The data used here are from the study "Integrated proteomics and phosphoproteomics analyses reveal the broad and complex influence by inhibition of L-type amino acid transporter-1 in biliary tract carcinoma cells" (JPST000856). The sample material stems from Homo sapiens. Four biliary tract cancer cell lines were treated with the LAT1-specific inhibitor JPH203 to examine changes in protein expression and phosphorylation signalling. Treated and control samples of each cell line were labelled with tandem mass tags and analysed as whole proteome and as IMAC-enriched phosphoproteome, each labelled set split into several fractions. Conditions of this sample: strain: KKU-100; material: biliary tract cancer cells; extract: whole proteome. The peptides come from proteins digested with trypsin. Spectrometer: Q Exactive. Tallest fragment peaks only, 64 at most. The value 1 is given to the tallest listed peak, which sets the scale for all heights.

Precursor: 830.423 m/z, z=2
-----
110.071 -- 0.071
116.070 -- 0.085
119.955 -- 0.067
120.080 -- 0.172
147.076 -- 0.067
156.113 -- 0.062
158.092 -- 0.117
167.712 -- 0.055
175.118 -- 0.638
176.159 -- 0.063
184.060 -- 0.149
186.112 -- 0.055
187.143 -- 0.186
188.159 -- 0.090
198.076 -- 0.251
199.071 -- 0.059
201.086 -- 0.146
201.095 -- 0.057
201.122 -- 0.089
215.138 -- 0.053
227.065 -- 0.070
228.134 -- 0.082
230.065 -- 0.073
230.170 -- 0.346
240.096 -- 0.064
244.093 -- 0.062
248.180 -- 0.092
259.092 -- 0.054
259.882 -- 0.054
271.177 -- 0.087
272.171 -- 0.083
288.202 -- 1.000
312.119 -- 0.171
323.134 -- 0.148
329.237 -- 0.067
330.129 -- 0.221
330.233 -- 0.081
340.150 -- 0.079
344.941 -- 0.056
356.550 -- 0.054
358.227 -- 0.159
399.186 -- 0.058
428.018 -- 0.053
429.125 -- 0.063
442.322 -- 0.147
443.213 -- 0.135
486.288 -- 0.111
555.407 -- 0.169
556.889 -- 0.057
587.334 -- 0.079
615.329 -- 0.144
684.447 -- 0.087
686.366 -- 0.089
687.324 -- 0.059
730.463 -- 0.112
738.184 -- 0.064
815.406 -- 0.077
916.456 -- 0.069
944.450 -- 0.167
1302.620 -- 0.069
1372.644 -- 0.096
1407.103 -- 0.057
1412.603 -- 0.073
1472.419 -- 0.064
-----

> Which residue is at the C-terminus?
R (arginine).

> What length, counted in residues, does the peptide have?
Residue count: 12.

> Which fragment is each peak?
158.09 is y1-NH3, 175.12 is y1, 230.17 is cleaved tag, 271.18 is y2-NH3, 288.20 is y2, 312.12 is EAE-H2O internal, 330.13 is EAE internal, 330.23 is a1, 358.23 is b1, 443.21 is AEEL internal, 486.29 is b2, 587.33 is a3, 615.33 is b3, 686.37 is b4, 815.41 is b5, 916.46 is a6, 944.45 is b6, 1302.62 is y11, 1372.64 is b10

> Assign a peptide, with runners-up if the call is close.
(tmt)-QQEAEELEADIR, 99%

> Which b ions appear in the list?
b1, b2, b3, b4, b5, b6 and b10.